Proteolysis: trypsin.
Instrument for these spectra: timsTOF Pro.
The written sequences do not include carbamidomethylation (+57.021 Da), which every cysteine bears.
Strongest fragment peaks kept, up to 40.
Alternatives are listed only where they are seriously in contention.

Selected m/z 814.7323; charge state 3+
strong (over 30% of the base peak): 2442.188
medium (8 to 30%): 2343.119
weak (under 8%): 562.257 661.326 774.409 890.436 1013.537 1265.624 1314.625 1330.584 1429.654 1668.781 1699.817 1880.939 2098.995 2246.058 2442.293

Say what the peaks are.
y6 562.257
y7 661.326
y8 774.409
b8 890.436
y11 1013.537
y13 1265.624
b11 1314.625
b12 1429.654
b15 1668.781
y16 1699.817
b17 1880.939
y20 2098.995
y21 2246.058
y22 2343.119
precursor 2442.188

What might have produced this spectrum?
#1 VPFGENVFTWHDPAALVGGGESR, 0.99

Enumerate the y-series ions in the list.
y6, y7, y8, y11, y13, y16, y20, y21 and y22.

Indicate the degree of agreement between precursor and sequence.
Calculated m/z 814.7327 implies an error of -0.5 ppm.

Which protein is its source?
Ribonuclease E (rne, A0A0H3CAR6), residues 692 to 714.

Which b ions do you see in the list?
b8, b11, b12, b15 and b17.